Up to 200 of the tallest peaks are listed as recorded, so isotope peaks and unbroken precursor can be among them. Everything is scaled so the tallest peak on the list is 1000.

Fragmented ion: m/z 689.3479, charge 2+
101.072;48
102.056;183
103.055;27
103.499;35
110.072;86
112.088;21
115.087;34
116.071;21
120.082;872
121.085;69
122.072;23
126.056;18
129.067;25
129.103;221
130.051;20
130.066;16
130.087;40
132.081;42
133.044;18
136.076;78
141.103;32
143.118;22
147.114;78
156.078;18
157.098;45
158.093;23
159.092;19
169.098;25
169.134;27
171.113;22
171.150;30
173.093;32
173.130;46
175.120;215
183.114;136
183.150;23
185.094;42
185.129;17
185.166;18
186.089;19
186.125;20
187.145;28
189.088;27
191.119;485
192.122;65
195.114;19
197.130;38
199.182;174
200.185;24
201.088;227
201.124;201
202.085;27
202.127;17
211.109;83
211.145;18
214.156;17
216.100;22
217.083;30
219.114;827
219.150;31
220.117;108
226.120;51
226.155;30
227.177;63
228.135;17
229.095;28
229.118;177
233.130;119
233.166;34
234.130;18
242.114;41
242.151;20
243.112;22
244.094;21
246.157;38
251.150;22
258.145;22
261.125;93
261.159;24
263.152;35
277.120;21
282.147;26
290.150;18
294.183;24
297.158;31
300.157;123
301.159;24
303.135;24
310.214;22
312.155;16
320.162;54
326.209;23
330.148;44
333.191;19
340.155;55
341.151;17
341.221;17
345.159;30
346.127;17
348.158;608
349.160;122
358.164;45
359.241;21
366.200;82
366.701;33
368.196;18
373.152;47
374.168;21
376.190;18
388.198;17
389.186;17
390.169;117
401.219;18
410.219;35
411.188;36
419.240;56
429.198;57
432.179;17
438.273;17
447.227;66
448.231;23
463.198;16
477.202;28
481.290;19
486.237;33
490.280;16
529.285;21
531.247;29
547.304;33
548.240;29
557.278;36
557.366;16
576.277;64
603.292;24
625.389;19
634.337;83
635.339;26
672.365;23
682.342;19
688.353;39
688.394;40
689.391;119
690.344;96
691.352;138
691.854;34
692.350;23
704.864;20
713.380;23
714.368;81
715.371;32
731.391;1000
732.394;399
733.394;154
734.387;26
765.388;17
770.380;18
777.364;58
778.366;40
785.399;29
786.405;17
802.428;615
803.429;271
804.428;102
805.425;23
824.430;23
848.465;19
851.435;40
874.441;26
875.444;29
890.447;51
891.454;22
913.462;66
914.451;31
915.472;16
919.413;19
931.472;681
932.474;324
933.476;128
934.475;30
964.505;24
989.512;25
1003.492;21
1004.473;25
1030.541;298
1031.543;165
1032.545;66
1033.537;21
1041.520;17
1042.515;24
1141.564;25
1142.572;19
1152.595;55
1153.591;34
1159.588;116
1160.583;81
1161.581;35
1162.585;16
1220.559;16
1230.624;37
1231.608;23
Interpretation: FAEVEAPSGMIAR, 99%
Modified residues: none; Theoretical neutral mass: 1376.6758 Da; Bonds covered: 12 of 12; Source protein: Rho GDP-dissociation inhibitor (RDI1, Q5AND4); Residues: 163-175; Species: Candida albicans
Matched peaks: y1 175.12 | y2 246.16 | y3 359.24 | y4 490.28 | y5 547.30 | y6 634.34 | y7 731.39 | y7²⁺ 366.20 | y8 802.43 | y9 931.47 | y10 1030.54 | y11 1159.59 | y12 1230.62 | b2 219.11 | b3 348.16 | b4 447.23 | y1-NH3 158.09 | y7-H2O 713.38 | y7-NH3 714.37 | y8-NH3 785.40 | y9-H2O 913.46 | y9-NH3 914.45 | y11-H2O 1141.56 | b3-H2O 330.15 | a2 191.12 | a3 320.16 | AP-CO internal 141.10 | PS-CO internal 157.10 | AP internal 169.10 | AE-CO internal 173.09 | PS internal 185.09 | IA internal 185.13 | AE internal 201.09 | EV-CO internal 201.12 | EV-H2O internal 211.11 | EV internal 229.12 | PSG internal 242.11 | AEV-H2O internal 282.15 | AEV internal 300.16 | EVE-H2O internal 340.16 | EVE internal 358.16 | SGMI internal 389.19 | AEVE internal 429.20 | PSGMIA internal 557.28 | imm(E) 102.06 | imm(R-NH3) 112.09 | imm(F) 120.08 | imm(F) M+1 121.09 | a2 M+1 192.12 | EV-CO internal M+1 202.13 | b2 M+1 220.12 | AEV internal M+1 301.16 | b3 M+1 349.16 | y7²⁺ M+1 366.70 | b4 M+1 448.23 | y6 M+1 635.34 | y7-NH3 M+1 715.37 | y7 M+1 732.39 | y7 M+2 733.39 | y8-NH3 M+1 786.41 | y8 M+1 803.43 | y8 M+2 804.43 | y8 M+3 805.43 | y9 M+1 932.47 | y9 M+2 933.48 | y9 M+3 934.48 | y10 M+1 1031.54 | y10 M+2 1032.55 | y11-H2O M+1 1142.57 | y11 M+1 1160.58 | y11 M+2 1161.58 | y11 M+3 1162.59

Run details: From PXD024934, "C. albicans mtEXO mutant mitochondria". The material is from Candida albicans. Sample conditions: material: isolated mitochondria; extract: FASP trypsin digest. enzyme=trypsin. Instrument: LTQ Orbitrap Elite; fragmentation: HCD.